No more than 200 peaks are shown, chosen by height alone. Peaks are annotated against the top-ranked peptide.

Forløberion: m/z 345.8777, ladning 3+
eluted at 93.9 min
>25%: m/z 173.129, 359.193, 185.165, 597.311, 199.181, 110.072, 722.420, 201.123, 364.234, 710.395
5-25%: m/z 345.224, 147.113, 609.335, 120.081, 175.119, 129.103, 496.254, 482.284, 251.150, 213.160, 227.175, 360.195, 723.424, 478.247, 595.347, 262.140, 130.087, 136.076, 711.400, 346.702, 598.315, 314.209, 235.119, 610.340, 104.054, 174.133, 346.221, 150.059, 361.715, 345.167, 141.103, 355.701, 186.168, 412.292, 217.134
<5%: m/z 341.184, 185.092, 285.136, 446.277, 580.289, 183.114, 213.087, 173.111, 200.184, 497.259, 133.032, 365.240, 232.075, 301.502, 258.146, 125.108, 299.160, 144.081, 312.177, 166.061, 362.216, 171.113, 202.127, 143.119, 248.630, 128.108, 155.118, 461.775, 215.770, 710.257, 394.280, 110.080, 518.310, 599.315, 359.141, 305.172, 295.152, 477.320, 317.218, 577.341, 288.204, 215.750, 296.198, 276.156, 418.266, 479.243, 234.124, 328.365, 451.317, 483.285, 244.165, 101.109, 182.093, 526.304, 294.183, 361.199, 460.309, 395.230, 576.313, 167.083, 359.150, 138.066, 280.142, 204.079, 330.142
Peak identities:
* 147.113 = y1
* 262.140 = y2
* 359.193 = y3
* 496.254 = y4
* 248.630 = y4²⁺
* 609.335 = y5
* 305.172 = y5²⁺
* 722.420 = y6
* 361.715 = y6²⁺
* 461.775 = y8²⁺
* 201.123 = b2
* 314.209 = b3
* 129.103 = y1-H2O
* 130.087 = y1-NH3
* 341.184 = y3-H2O
* 478.247 = y4-H2O
* 183.114 = b2-H2O
* 296.198 = b3-H2O
* 173.129 = a2
* 185.092 = internal PD-CO
* 199.181 = internal LI-CO
* 213.087 = internal PD
* 227.175 = internal LI
* 235.119 = internal HP
* 251.150 = internal LH
* 364.234 = internal ILH
* 477.320 = internal LILH
* 101.109 = K immonium
* 110.072 = H immonium
* 174.133 = a2+i
* 200.184 = internal LI-CO+i
* 202.127 = b2+i
* 360.195 = y3+i
* 361.199 = y3+2i
* 362.216 = y6²⁺+i
* 365.240 = internal ILH+i
* 497.259 = y4+i
* 610.340 = y5+i
* 723.424 = y6+i
Proposed peptide: LSLILHPDK
Confidence in the match: 99%
Chemical formula: C48H82N12O13
Calculated mass: 1034.6124 Da
Bond coverage: 8 of 8
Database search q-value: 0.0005
Observed mass: 1034.611 Da
Order taken from the database: none

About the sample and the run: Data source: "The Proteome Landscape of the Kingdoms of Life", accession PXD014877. Sample conditions: organism: Gallus gallus; fraction: high-pH fraction 7. The protease used was trypsin. Spectra were recorded on Q Exactive using HCD fragmentation.